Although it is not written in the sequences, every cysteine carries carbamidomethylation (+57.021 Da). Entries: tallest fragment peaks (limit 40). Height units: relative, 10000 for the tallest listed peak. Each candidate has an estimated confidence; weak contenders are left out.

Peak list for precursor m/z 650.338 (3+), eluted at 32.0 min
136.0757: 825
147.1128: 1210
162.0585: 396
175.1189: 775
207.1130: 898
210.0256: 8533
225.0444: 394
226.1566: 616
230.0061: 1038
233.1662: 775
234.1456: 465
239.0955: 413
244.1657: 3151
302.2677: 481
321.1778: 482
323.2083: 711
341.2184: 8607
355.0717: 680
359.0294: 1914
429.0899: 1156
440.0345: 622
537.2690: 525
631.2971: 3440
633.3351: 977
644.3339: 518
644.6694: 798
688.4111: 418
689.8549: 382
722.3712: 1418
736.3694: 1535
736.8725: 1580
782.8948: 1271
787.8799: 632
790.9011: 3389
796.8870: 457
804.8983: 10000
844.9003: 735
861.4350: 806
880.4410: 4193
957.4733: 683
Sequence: TEREGVGFNRDPIHPPK
Assignment confidence: 90%
Theoretical neutral mass: 1947.9915 Da
Share of listed intensity explained: 48%
Protein: Cytochrome c oxidase subunit Vb (COX5b, D8LFS3)
Protein positions: 61-77
Measured neutral mass: 1947.992 Da
Residues the ladder does not order: T1-D11, P12-I13
Peak annotations: b14^2+ at 804.8983; y3 at 341.2184; b11^2+ at 631.2971; y2 at 244.1657; b13^2+ iso1 at 736.8725; b13^2+ at 736.3694; y1 at 147.1128; p-H2O^3+ iso1 at 644.6694; y3-H2O at 323.2083; y2-H2O at 226.1566; p-H2O^3+ at 644.3339; y6 at 688.4111

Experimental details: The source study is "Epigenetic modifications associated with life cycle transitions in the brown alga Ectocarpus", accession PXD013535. Sample: Ectocarpus siliculosus. Experimental condition: strain: Ec32; material: histones from isolated nuclei; extract: acid-extracted histones, SDS-PAGE gel band, protease digest. Proteolysis was carried out with trypsin. The instrument was Q Exactive HF-X, and the fragmentation method was HCD.